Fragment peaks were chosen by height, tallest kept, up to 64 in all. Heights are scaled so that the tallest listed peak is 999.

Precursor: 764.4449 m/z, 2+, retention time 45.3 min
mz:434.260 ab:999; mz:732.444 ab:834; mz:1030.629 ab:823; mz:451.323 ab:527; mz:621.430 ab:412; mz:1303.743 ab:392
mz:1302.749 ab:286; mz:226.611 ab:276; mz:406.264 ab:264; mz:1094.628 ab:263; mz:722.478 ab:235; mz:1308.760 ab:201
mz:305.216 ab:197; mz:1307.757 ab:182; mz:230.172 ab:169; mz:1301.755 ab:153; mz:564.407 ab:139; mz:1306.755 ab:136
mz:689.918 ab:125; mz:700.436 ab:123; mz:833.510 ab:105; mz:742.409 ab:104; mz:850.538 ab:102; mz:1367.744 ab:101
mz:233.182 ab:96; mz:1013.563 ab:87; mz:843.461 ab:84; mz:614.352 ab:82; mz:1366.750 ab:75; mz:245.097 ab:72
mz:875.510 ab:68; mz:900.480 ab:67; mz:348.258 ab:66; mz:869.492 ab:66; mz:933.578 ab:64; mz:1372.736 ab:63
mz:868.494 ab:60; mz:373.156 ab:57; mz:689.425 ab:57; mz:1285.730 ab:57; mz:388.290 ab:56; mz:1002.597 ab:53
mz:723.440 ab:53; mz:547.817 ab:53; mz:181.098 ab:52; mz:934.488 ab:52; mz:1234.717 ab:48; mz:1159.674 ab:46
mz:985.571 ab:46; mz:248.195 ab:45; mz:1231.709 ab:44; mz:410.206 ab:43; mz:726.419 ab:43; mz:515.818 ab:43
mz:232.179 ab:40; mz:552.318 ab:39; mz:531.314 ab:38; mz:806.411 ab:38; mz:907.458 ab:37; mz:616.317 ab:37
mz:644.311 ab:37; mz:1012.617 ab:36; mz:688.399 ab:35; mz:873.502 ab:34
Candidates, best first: {"[TMTpro]-EPM[Oxidation]QTGIK[TMTpro]": "favoured", "[TMTpro]-EPM[Oxidation]QTGLK[TMTpro]": "outside chance"}
These differ only by I and L, which have the same mass.
Neutral mass: 1526.875 Da
Annotation (first sequence): 434.260 b_1 | 732.444 p-CH4SO++ | 1030.629 y_7-CH4SO | 451.323 y_1 | 621.430 y_3 | 406.264 a_1 | 1094.628 y_7 | 722.478 y_4 | 305.216 tag ion | 564.407 y_2 | 833.510 y_5-NH3 | 742.409 b_4-CH4SO | 850.538 y_5 | 1013.563 b_7-CH4SO | 843.461 b_5-CH4SO | 614.352 b_3-CH4SO | 900.480 b_6-CH4SO | 933.578 y_6-CH4SO | 373.156 int. PM[Oxidation]Q | 547.817 y_7++ | 515.818 y_7-CH4SO++ | 531.314 b_2 | 806.411 b_4 | 907.458 b_5 | 644.311 int. PM[Oxidation]QTGI

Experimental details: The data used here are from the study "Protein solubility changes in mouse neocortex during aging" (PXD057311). The material is from Mus musculus. The sample: run type: fraction series; material: neocortex; fraction: basic pH fraction 64. Proteins were cut into peptides with trypsin. Measured on Orbitrap Exploris 480 (HCD).